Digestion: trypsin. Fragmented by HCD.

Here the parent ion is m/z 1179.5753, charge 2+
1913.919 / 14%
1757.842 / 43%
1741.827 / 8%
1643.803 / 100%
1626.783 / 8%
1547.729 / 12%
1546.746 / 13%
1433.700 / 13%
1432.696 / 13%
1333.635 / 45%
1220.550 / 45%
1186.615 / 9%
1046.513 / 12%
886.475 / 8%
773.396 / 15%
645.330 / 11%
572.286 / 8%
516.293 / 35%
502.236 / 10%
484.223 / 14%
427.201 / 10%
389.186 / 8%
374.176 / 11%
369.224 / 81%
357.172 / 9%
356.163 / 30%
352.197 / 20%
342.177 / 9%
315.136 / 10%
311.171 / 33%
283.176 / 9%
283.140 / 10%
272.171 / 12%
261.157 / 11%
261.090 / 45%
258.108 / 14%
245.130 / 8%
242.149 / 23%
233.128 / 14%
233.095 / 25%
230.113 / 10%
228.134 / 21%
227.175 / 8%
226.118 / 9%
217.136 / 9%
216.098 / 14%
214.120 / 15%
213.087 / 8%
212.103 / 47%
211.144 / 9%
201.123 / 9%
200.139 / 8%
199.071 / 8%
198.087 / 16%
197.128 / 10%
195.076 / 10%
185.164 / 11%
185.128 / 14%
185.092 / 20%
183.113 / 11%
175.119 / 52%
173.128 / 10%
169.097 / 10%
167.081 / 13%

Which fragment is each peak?
y1 +R at 175.119, y2 +P at 272.171, y3 +P at 369.224, y4 +F at 516.293, y5 +E at 645.330, y6 +Q at 773.396, y7 +L at 886.475, y8 +C(+57.02) at 1046.513, y9 +C(+71.04) at 1220.550, y10 +I at 1333.635, y11 +V at 1432.696, y12 +N at 1546.746, y13 +P at 1643.803, y14 +N at 1757.842, y16 +GV at 1913.919, b2 +EM at 261.090, b3 +L at 374.176, b5 +AG at 502.236, y3-NH3 at 352.197, y13-NH3 at 1626.783, b3-H2O at 356.163, b4-H2O at 427.201, b5-H2O at 484.223, a2 at 233.095, internal-LA at 185.128, internal-NP at 212.103, internal-VN at 214.120, internal-ML-CO at 217.136, internal-AGV at 228.134, internal-QE-CO at 230.113, internal-LQ at 242.149, internal-ML at 245.130, internal-QE at 258.108, internal-VNP at 311.171, internal-AGVN at 342.177, y11 isotope at 1433.700

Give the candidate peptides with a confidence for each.
EMLAGVNPNVIC(+71.04)C(+57.02)LQEFPPR
P(correct): 0.90